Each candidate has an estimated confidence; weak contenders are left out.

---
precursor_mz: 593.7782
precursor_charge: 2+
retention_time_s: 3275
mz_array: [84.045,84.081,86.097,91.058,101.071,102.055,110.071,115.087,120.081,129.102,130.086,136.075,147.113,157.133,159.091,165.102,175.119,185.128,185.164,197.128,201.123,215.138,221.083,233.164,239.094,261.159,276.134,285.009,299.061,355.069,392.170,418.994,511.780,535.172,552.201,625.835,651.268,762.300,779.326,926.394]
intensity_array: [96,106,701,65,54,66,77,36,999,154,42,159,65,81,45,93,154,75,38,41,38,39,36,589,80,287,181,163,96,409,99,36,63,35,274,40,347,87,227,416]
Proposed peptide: FLFQVC[Carbamidomethyl]GC[Carbamidomethyl]R (very strong)
Mods: carbamidomethylation on C6 and carbamidomethylation on C8 | Molecular formula: C52H79N15O13S2 | Calculated mass: 1185.5423 Da | Precursor mass error: -0.4 ppm | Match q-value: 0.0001 | Stretches of unproven order: F1-L2, G7-C8
What each peak is: 175.119: y1 | 392.170: y3 | 552.201: y4 | 651.268: y5 | 779.326: y6 | 926.394: y7 | 261.159: b2 | 535.172: y4-NH3 | 762.300: y6-NH3 | 233.164: a2 | 276.134: int FQ | 84.045: imm(Q-NH3) | 86.097: imm(L/I) | 101.071: imm(Q) | 120.081: imm(F)

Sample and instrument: The sample was prepared from Moorella thermoacetica ATCC 39073. Sample details: strain: ATCC 39073; material: spores; treatment: sporulation at 55 °C; medium: meat liver agar; extract: total spore protein extract. Proteolysis: trypsin. Fragmentation: HCD; instrument: Exactive Plus.